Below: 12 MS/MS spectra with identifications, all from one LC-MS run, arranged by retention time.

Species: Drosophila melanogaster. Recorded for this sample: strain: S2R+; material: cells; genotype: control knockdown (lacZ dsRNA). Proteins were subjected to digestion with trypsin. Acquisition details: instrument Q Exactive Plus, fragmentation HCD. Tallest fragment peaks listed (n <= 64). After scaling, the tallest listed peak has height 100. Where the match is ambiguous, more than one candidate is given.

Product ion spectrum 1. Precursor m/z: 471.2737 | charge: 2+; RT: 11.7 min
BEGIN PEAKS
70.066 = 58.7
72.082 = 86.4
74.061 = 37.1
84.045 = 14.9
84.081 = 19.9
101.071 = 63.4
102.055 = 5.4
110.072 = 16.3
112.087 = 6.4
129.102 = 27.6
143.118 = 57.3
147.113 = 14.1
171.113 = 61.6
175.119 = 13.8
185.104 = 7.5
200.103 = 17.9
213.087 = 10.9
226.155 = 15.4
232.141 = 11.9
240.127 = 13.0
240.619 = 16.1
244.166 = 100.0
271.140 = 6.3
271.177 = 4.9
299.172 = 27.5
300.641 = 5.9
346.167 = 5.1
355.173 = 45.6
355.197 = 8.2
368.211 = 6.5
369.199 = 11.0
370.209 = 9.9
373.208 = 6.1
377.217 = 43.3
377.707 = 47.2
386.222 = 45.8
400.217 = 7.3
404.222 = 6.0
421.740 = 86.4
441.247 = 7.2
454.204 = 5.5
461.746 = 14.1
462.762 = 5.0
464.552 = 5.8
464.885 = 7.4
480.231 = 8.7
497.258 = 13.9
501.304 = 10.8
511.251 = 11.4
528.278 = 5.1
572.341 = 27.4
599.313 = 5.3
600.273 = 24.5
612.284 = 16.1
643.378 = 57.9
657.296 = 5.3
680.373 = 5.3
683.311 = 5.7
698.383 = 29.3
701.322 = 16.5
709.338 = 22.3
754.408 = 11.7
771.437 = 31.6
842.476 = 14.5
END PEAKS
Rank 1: VAQAAKEPK
Probability correct: 99%
Elemental formula: C41H72N12O13
Theoretical neutral mass: 940.5342 Da
Share of listed intensity explained: 73%
Protein's organism: Drosophila melanogaster
Observed mass: 940.533 Da
Order taken from the database: none
Fragment matches: y1 at 147.113, y2 at 244.166, y3 at 373.208, y4 at 501.304, y5 at 572.341, y6 at 643.378, y7 at 771.437, y7 2+ at 386.222, y8 at 842.476, y8 2+ at 421.740, b2 at 171.113, b3 at 299.172, b4 at 370.209, b5 at 441.247, b7 at 698.383, y1-H2O at 129.102, y2-H2O at 226.155, y3-H2O at 355.197, y7-NH3 at 754.408, y7-H2O 2+ at 377.217, y7-NH3 2+ at 377.707, b7-H2O at 680.373, a2 at 143.118, a3 at 271.177, p-NH3 2+ at 462.762, int. AQ at 200.103, int. AQA at 271.140, int. AAKE at 400.217, imm P at 70.066, imm V at 72.082, imm E-H2O at 84.045, imm K-NH3 at 84.081, imm Q at 101.071, imm E at 102.055
Looks chimeric with: QRADETPDQHGR (3+, m/z 470.56): y1 at 175.119, y2 at 232.141, y3 at 369.199, y4 at 497.258, b5 at 600.273, y5 at 612.284, b6 at 701.322, y6 at 709.338

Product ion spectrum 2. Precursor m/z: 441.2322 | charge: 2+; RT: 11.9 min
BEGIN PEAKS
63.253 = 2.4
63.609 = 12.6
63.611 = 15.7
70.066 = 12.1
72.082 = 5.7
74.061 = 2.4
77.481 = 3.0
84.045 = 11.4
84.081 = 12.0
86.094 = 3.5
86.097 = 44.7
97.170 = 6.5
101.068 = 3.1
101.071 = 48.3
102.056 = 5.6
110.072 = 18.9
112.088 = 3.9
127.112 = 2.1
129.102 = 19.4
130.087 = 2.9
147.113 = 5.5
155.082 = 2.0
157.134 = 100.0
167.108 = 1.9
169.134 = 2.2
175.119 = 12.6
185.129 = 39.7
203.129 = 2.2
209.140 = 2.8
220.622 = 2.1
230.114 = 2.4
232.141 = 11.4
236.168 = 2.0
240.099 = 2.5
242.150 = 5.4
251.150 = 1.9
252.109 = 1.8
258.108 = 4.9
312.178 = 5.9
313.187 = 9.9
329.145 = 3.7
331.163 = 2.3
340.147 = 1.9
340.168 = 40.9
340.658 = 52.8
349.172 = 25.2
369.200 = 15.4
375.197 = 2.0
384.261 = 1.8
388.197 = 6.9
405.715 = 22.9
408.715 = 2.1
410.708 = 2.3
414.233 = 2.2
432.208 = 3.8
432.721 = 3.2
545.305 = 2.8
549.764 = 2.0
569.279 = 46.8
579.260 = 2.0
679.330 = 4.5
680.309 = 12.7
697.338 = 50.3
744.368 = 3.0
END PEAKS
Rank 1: ALQEAHGR
Probability correct: 99%
Elemental formula: C36H60N14O12
Theoretical neutral mass: 880.4515 Da
Share of listed intensity explained: 78%
Protein's organism: Drosophila melanogaster
Observed mass: 880.450 Da
Order taken from the database: none
Fragment matches: y1 at 175.119, y2 at 232.141, y3 at 369.200, y4 2+ at 220.622, y5 at 569.279, y6 at 697.338, y6 2+ at 349.172, y7 2+ at 405.715, b2 at 185.129, b3 at 313.187, y6-H2O at 679.330, y6-NH3 at 680.309, y6-H2O 2+ at 340.168, y6-NH3 2+ at 340.658, a2 at 157.134, p-NH3 2+ at 432.721, int. QE-CO at 230.114, int. QE-H2O at 240.099, int. LQ at 242.150, int. QE at 258.108, int. QEA at 329.145, imm E-H2O at 84.045, imm L/I at 86.097, imm Q at 101.071, imm E at 102.056, imm H at 110.072, imm R-NH3 at 112.088

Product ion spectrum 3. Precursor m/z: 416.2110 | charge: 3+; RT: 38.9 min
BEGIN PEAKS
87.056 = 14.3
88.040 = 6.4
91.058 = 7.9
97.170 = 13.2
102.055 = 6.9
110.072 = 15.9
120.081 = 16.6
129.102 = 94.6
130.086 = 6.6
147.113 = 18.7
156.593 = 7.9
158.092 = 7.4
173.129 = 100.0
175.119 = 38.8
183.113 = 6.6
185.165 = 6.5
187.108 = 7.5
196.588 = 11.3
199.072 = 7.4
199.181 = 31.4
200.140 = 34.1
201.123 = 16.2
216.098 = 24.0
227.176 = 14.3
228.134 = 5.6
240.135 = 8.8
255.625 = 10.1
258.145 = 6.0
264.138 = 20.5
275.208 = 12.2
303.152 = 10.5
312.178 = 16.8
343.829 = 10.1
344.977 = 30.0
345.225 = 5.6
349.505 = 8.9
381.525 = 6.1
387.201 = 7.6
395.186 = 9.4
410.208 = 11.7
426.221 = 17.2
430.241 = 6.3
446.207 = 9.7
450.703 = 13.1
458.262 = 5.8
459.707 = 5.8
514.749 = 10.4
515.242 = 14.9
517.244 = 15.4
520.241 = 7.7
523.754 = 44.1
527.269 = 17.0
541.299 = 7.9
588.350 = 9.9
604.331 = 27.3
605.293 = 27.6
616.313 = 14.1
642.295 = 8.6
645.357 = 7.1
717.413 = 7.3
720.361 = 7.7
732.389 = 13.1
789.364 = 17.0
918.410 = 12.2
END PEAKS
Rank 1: SLKEFDTNHR
Probability correct: 99%
Elemental formula: C53H83N17O18
Theoretical neutral mass: 1245.6102 Da
Share of listed intensity explained: 53%
Protein's organism: Drosophila melanogaster
Observed mass: 1245.611 Da
Order taken from the database: none
Fragment matches: y1 at 175.119, y2 at 312.178, y2 2+ at 156.593, y3 at 426.221, y4 at 527.269, y4 2+ at 264.138, y5 at 642.295, y6 at 789.364, y6 2+ at 395.186, y7 at 918.410, y7 2+ at 459.707, y8 2+ at 523.754, y8 3+ at 349.505, y9 3+ at 387.201, b2 at 201.123, b4 at 458.262, b6 at 720.361, y1-NH3 at 158.092, y4-NH3 2+ at 255.625, y7-H2O 2+ at 450.703, y8-H2O 2+ at 514.749, y8-NH3 2+ at 515.242, b2-H2O at 183.113, a2 at 173.129, p-H2O 3+ at 410.208, int. TN at 216.098, int. KE-H2O at 240.135, int. KE at 258.145, int. KEFD at 520.241, imm N at 87.056, imm D at 88.040, imm E at 102.055, imm H at 110.072, imm F at 120.081

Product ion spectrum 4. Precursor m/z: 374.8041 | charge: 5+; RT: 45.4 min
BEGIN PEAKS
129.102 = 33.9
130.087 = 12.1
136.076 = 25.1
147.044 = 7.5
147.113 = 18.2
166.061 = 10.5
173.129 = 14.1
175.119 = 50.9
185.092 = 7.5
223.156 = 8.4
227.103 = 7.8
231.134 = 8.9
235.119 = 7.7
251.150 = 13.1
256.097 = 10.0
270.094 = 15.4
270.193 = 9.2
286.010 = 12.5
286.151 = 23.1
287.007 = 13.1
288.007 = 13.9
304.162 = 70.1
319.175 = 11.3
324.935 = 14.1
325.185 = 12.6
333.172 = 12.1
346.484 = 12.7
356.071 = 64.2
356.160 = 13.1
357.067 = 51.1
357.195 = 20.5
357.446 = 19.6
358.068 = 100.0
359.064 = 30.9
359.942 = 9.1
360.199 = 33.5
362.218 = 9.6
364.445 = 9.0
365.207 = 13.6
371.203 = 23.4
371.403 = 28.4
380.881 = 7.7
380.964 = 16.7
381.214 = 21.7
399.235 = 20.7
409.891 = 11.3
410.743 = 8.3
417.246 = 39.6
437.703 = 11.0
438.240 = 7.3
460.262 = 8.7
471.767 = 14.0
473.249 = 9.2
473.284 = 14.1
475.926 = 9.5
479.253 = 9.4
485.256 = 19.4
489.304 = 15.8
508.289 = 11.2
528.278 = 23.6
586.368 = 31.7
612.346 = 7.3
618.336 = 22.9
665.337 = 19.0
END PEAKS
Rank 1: RLEEHPLHKSPELER
Probability correct: 99%
Elemental formula: C81H132N26O25
Theoretical neutral mass: 1868.9857 Da
Share of listed intensity explained: 29%
Protein's organism: Drosophila melanogaster
Observed mass: 1868.984 Da
Order taken from the database: R1-L2, P6-L7, H8-K9, P11-E12
Fragment matches: y1 at 175.119, y2 at 304.162, y3 at 417.246, b2 at 270.193, b3 at 399.235, b4 at 528.278, b5 at 665.337, b5 2+ at 333.172, b7 2+ at 438.240, b9 3+ at 380.881, b10 3+ at 409.891, b12 3+ at 485.256, y2-H2O at 286.151, p-H2O 5+ at 371.203, p-NH3 5+ at 371.403

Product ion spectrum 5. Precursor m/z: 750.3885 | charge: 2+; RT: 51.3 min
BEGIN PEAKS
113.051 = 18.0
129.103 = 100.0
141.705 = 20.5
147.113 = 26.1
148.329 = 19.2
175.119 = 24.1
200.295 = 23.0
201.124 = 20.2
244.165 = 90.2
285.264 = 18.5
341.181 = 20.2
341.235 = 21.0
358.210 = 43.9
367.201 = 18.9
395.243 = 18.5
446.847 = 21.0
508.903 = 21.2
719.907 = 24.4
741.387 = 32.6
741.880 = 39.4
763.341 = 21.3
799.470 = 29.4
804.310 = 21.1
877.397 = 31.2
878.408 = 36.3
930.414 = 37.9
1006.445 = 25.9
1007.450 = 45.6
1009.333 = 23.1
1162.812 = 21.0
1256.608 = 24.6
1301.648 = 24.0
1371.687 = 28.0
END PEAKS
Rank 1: KAGEAEDGTAVINPK
Probability correct: 90%
Elemental formula: C63H106N18O24
Theoretical neutral mass: 1498.7627 Da
Share of listed intensity explained: 48%
Protein's organism: Drosophila melanogaster
Observed mass: 1498.762 Da
Order taken from the database: A2-D7, G8-A10, V11-I12
Fragment matches: y1 at 147.113, y2 at 244.165, y3 at 358.210, y8 at 799.470, y14 at 1371.687, b10 at 930.414, b13 at 1256.608, y1-H2O at 129.103, y3-NH3 at 341.181, p-H2O 2+ at 741.387, p-NH3 2+ at 741.880

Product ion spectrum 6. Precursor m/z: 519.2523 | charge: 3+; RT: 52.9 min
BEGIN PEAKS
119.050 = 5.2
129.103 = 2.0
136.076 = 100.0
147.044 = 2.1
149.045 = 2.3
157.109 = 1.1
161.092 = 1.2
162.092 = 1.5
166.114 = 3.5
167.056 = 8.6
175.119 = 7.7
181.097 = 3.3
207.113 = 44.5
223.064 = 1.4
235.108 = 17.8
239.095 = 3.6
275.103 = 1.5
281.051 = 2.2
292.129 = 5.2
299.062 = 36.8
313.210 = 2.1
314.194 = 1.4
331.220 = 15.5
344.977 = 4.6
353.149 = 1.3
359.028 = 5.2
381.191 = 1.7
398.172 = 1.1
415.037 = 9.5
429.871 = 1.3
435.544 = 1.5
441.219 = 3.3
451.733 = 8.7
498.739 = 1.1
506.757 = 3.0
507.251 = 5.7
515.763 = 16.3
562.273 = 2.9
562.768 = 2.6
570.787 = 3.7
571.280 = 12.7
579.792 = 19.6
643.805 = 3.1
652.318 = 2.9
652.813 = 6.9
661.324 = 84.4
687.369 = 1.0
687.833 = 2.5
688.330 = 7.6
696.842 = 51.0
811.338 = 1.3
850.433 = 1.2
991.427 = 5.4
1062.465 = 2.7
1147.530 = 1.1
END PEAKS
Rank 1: YAYQQGYHVDRR
Probability correct: 99%
Elemental formula: C69H98N22O20
Theoretical neutral mass: 1554.7328 Da
Share of listed intensity explained: 78%
Protein's organism: Drosophila melanogaster
Observed mass: 1554.735 Da
Order taken from the database: G6-D10
Fragment matches: y1 at 175.119, y2 at 331.220, y2 2+ at 166.114, y7 2+ at 451.733, y8 2+ at 515.763, y9 2+ at 579.792, y10 2+ at 661.324, y10 3+ at 441.219, y11 2+ at 696.842, b2 at 235.108, b3 at 398.172, y1-H2O at 157.109, y2-H2O at 313.210, y2-NH3 at 314.194, y8-H2O 2+ at 506.757, y8-NH3 2+ at 507.251, y9-H2O 2+ at 570.787, y9-NH3 2+ at 571.280, y10-H2O 2+ at 652.318, y10-NH3 2+ at 652.813, y11-H2O 2+ at 687.833, y11-NH3 2+ at 688.330, a2 at 207.113, int. YQ at 292.129, imm Y at 136.076

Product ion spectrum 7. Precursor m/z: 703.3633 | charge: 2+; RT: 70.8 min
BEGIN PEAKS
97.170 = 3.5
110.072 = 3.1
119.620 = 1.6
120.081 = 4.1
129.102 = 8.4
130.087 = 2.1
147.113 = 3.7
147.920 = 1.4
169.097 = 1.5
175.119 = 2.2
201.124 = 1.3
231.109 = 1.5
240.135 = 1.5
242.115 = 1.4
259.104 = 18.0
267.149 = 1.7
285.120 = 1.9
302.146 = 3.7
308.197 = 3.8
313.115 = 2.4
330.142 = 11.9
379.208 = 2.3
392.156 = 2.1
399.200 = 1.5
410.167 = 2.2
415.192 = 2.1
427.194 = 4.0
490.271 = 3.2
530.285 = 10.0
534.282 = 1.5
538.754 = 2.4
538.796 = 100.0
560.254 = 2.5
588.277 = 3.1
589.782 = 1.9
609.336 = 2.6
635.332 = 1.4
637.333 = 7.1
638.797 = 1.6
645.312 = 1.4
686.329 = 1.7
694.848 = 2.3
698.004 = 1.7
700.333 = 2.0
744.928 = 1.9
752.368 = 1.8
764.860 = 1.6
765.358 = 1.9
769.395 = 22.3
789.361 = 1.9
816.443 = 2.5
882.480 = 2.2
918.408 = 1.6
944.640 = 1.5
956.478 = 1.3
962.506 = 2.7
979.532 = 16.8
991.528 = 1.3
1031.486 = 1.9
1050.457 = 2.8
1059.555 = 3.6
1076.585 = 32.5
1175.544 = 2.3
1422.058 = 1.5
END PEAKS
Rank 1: SGNAPPLPTRPANN
Probability correct: 90%
Elemental formula: C59H96N20O20
Theoretical neutral mass: 1404.7110 Da
Share of listed intensity explained: 75%
Protein's organism: Drosophila melanogaster
Observed mass: 1404.712 Da
Order taken from the database: S1-N3, P8-R10, P11-N14
Fragment matches: y4 at 415.192, y7 at 769.395, y8 at 882.480, y9 at 979.532, y9 2+ at 490.271, y10 at 1076.585, y10 2+ at 538.796, b3 at 259.104, b4 at 330.142, b5 at 427.194, b7 at 637.333, b10 at 991.528, y7-NH3 at 752.368, y9-NH3 at 962.506, y10-NH3 at 1059.555, y10-NH3 2+ at 530.285, b4-NH3 at 313.115, b5-NH3 at 410.167, a3 at 231.109, a4 at 302.146, a5 at 399.200, a7 at 609.336, p-NH3 2+ at 694.848, int. AP at 169.097, int. PPL at 308.197

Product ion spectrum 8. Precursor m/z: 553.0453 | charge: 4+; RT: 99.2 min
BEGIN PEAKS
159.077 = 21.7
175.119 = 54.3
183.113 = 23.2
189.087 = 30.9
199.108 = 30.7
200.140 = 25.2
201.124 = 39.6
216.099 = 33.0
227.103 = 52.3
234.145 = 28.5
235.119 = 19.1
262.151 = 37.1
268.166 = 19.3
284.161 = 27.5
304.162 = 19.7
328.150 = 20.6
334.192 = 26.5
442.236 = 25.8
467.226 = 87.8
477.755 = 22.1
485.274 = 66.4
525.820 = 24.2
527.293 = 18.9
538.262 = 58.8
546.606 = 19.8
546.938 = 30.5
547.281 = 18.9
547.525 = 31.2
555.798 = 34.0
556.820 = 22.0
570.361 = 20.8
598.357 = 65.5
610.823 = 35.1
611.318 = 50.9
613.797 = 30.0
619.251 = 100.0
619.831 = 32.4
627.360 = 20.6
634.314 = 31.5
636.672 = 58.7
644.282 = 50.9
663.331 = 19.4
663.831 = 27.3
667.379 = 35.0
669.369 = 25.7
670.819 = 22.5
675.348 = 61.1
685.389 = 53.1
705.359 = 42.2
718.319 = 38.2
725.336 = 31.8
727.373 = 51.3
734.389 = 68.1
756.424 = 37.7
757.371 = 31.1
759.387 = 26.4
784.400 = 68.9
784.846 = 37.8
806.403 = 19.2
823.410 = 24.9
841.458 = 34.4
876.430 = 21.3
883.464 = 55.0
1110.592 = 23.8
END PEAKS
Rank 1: KIDAGLSASQQNLVDNHSIAK
Probability correct: 90%
Elemental formula: C93H157N29O33
Theoretical neutral mass: 2208.1499 Da
Share of listed intensity explained: 38%
Protein's organism: Drosophila melanogaster
Observed mass: 2208.152 Da
Order taken from the database: K1-G5, S9-Q10, N12-L13, N16-K21
Fragment matches: y6 at 669.369, y7 at 784.400, y8 at 883.464, y8 2+ at 442.236, y10 at 1110.592, y10 2+ at 555.798, y11 2+ at 619.831, y13 2+ at 727.373, y15 2+ at 806.403, b5 at 485.274, b6 at 598.357, b7 at 685.389, b8 at 756.424, y2-H2O at 200.140, y2-NH3 at 201.124, y10-NH3 2+ at 547.281, y11-H2O 2+ at 610.823, y11-NH3 2+ at 611.318, y12-NH3 2+ at 675.348, b7-H2O at 667.379, b7-H2O 2+ at 334.192, b10-NH3 2+ at 477.755, a6 at 570.361

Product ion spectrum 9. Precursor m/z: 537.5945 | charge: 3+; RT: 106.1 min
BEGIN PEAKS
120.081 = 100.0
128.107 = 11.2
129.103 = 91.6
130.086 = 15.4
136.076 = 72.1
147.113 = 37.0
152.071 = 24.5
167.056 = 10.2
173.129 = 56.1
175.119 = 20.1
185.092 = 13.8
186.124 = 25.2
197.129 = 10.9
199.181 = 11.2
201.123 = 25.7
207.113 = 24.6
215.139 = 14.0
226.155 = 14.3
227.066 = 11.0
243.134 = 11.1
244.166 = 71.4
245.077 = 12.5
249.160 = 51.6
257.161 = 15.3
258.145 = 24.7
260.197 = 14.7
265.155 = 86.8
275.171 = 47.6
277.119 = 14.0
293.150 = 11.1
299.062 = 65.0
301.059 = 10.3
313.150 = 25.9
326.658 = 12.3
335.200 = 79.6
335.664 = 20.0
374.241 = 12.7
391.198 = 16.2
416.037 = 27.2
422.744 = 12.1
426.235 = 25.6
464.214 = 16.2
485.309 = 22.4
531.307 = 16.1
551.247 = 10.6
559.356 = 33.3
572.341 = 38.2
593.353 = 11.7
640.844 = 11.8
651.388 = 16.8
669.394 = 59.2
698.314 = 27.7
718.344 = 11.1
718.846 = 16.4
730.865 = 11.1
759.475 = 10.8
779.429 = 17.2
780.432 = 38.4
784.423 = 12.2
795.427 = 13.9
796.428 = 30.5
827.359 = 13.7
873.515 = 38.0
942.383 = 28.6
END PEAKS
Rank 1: GKYDSFEDPSGAIPK
Probability correct: 99%
Elemental formula: C72H107N17O25
Theoretical neutral mass: 1609.7624 Da
Share of listed intensity explained: 46%
Protein's organism: Drosophila melanogaster
Observed mass: 1609.762 Da
Order taken from the database: G1-K2, Y3-D4, G11-I13
Fragment matches: y1 at 147.113, y2 at 244.166, y5 at 485.309, y6 at 572.341, y7 at 669.394, y7 2+ at 335.200, y8 at 784.423, b2 at 186.124, b4 at 464.214, b5 at 551.247, b6 at 698.314, b7 at 827.359, b8 at 942.383, y1-H2O at 129.103, y1-NH3 at 130.086, y2-H2O at 226.155, y7-H2O at 651.388, int. PSGA at 313.150, int. PSGAI at 426.235, imm F at 120.081, imm Y at 136.076

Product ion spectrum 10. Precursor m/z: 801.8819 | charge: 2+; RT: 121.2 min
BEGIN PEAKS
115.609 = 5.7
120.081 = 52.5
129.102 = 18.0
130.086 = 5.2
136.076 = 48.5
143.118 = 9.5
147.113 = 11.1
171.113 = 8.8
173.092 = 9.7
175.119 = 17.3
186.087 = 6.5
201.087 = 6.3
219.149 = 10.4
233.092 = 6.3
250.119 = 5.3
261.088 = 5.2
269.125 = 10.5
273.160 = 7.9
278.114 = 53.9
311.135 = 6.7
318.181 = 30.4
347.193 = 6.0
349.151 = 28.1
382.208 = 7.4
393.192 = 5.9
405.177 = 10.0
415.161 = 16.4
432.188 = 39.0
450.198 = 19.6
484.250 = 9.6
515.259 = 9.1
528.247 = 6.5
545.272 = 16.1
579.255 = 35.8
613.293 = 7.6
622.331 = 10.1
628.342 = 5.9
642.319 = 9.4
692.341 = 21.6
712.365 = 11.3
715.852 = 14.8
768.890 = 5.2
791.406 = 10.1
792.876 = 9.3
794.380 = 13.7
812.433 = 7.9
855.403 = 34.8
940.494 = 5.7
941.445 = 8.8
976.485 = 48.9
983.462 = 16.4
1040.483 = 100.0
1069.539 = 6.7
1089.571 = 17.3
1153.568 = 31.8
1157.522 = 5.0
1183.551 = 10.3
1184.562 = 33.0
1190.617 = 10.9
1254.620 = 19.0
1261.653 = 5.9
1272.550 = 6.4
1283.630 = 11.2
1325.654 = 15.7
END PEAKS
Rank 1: YNATIGQYIGEM(+15.99)AR
Probability correct: 99%
Elemental formula: C69H107N19O23S
Theoretical neutral mass: 1601.7508 Da
Share of listed intensity explained: 61%
Protein's organism: Drosophila melanogaster
Observed mass: 1601.749 Da
Order taken from the database: Y1-N2, G10-E11, M12-A13
Fragment matches: y1 at 175.119, y3 at 393.192, y5 at 579.255, y6 at 692.341, y7 at 855.403, y8 at 983.462, y9 at 1040.483, y10 at 1153.568, y11 at 1254.620, y12 at 1325.654, b2 at 278.114, b3 at 349.151, b4 at 450.198, y5-CH4SO at 515.259, y6-CH4SO at 628.342, y7-CH4SO at 791.406, y9-CH4SO at 976.485, y10-CH4SO at 1089.571, y11-CH4SO at 1190.617, y12-CH4SO at 1261.653, b2-NH3 at 261.088, b4-H2O at 432.188, b5-H2O at 545.272, a2 at 250.119, p-H2O 2+ at 792.876, int. AT at 173.092, int. NA at 186.087, imm Y at 136.076
Looks chimeric with: GLFVDEQVVEHAEK (2+, m/z 800.40): y1 at 147.113, b2 at 171.113, b3 at 318.181, y3 at 347.193, y4 at 484.250, y5 at 613.293, y6 at 712.365

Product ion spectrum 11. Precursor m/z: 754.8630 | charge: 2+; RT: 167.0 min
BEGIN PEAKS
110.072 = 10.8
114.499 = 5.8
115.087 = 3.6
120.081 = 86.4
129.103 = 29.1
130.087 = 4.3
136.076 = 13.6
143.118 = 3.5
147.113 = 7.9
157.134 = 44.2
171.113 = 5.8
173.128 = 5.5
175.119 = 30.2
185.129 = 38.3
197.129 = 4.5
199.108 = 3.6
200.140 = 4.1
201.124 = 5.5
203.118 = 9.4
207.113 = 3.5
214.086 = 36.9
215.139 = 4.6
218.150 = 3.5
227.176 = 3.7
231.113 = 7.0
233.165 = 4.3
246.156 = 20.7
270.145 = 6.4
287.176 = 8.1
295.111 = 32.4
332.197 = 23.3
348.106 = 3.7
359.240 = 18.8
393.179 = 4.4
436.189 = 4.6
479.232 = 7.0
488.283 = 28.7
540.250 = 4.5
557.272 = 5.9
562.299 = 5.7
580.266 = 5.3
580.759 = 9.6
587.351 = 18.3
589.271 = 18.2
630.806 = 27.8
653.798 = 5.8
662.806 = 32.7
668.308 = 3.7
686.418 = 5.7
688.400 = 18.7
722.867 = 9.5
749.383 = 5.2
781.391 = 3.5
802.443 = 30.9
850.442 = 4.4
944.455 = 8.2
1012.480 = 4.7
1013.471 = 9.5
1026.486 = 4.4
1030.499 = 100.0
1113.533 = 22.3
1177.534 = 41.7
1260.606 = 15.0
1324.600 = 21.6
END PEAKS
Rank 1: ALFM(+15.99)C(+125.05)NTVELAR
Probability correct: 99%
Elemental formula: C65H105N17O20S2
Theoretical neutral mass: 1507.7163 Da
Share of listed intensity explained: 75%
Observed mass: 1507.711 Da
Order taken from the database: A1-L2
Fragment matches: y1 at 175.119, y2 at 246.156, y3 at 359.240, y4 at 488.283, y5 at 587.351, y6 at 688.400, y7 at 802.443, y8 at 1030.499, y9 at 1177.534, y9 2+ at 589.271, y10 at 1324.600, y10 2+ at 662.806, b2 at 185.129, b3 at 332.197, b4 at 479.232, y8-H2O at 1012.480, y8-NH3 at 1013.471, y9-CH4SO at 1113.533, y9-CH4SO 2+ at 557.272, y9-H2O 2+ at 580.266, y9-NH3 2+ at 580.759, y10-CH4SO at 1260.606, y10-CH4SO 2+ at 630.806, y10-H2O 2+ at 653.798, a2 at 157.134, p-CH4SO 2+ at 722.867, int. TV-CO at 173.128, int. TV at 201.124, int. FM(+15.99) at 295.111, imm F at 120.081

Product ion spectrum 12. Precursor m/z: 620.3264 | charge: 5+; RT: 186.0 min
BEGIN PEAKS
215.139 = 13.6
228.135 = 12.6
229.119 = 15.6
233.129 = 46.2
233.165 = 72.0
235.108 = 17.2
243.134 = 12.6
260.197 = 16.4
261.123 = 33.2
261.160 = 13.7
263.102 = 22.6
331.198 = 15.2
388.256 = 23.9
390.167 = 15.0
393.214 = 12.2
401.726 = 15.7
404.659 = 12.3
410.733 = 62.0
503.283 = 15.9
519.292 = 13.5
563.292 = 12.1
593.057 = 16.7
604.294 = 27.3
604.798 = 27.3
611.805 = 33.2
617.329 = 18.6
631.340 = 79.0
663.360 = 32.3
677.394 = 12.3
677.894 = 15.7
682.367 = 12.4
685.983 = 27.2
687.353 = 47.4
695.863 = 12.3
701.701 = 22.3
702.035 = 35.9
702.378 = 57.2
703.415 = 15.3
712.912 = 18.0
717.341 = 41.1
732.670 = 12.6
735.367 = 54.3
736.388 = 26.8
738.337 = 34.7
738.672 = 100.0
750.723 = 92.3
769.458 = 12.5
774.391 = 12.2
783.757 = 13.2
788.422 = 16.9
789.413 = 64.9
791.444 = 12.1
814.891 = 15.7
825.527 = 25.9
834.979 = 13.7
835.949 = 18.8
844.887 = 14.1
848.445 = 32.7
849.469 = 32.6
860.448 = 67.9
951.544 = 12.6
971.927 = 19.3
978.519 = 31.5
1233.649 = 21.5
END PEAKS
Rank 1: KKFDESIFDVAFHATKPYIASAGADGLAK
Probability correct: 90%
Elemental formula: C143H217N35O42
Theoretical neutral mass: 3096.5920 Da
Share of listed intensity explained: 37%
Protein's organism: Drosophila melanogaster
Observed mass: 3096.596 Da
Order taken from the database: K1-D4, E5-S6, V10-F12, H13-K16, P17-I19, G23-A24, G26-K29
Fragment matches: y4 at 388.256, y5 at 503.283, y7 at 631.340, y8 at 702.378, y9 at 789.413, y10 at 860.448, y13 at 1233.649, y13 2+ at 617.329, y17 2+ at 835.949, y20 3+ at 663.360, y21 3+ at 701.701, y22 3+ at 750.723, y23 3+ at 788.422, b4 at 519.292, b6 at 735.367, b7 at 848.445, y21 3+ iso1 at 702.035